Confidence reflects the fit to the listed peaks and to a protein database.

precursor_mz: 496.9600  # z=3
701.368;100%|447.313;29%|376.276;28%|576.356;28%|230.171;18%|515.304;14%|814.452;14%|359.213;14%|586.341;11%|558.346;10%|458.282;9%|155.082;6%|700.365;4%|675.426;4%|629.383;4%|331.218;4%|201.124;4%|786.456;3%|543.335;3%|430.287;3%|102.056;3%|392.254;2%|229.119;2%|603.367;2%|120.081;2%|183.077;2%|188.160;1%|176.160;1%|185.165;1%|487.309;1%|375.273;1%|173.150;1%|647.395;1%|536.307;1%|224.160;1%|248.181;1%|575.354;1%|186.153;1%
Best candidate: (tmt)-EVGADLVEAK(tmt) (0.90)
Molecular formula: C60[13C]8H115N13[15N]2O21
Precursor error: -1.3 ppm
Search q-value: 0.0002
From protein: AMP deaminase 1 (Ampd1, Q3V1D3)
Protein positions: 407-416
Species: Mus musculus
Observed mass: 1487.858 Da
Labelled peaks:
immonium E	102.056
internal DL-CO	201.124
y(2)++	224.160
internal DL	229.119
whole tag	230.171
a(1)	331.218
b(1)	359.213
y(1)	376.276
a(2)	430.287
y(2)	447.313
b(2)	458.282
a(3)	487.309
b(3)	515.304
y(3)-H2O	558.346
y(3)	576.356
b(4)	586.341
y(4)	675.426
b(5)	701.368
a(6)	786.456
b(6)	814.452

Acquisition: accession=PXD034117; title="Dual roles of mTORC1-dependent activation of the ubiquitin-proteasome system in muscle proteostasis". The analysed material came from Mus musculus. The sample: material: skeletal muscle. The proteins underwent trypsin digestion. Instrument | Q Exactive HF.